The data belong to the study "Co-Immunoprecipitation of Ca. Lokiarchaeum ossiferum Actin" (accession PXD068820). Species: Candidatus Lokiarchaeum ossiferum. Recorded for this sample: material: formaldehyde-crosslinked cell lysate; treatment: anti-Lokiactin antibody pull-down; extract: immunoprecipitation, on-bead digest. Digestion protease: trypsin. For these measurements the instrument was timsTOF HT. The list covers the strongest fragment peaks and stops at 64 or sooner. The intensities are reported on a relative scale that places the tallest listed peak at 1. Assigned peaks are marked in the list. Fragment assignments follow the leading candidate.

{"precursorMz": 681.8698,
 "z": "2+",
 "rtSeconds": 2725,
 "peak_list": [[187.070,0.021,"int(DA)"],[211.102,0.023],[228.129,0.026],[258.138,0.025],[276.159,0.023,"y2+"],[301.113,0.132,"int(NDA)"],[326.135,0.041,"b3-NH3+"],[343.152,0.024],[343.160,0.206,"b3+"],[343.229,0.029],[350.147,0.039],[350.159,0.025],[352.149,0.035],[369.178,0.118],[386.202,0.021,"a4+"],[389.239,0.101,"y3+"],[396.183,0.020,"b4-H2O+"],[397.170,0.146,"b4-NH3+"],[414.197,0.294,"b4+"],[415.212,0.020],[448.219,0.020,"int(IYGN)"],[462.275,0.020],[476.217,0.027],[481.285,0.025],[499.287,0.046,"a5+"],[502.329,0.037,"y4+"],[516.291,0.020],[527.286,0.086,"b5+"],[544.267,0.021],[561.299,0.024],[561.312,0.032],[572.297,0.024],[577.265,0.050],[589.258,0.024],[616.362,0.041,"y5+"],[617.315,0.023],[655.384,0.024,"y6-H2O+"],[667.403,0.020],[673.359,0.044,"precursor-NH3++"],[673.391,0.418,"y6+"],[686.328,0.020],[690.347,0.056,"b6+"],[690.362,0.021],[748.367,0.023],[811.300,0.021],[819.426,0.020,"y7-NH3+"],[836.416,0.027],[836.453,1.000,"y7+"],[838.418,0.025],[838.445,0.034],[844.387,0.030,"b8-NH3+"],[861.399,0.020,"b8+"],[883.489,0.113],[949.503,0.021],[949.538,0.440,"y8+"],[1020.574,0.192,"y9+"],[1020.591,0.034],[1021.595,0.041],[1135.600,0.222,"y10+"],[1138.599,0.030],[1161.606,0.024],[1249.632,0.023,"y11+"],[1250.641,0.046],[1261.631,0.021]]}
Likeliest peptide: LNDAIYGNLLEK
Confidence: 99%
PTMs: none | Chemical formula: C61H99N15O20 | Explained intensity: 76% | Backbone bonds with an ion: 10 of 11 | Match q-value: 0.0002 | From protein: Crotonobetainyl-CoA reductase (NEF87_003131, A0ABY6HW85) | Location: 6-17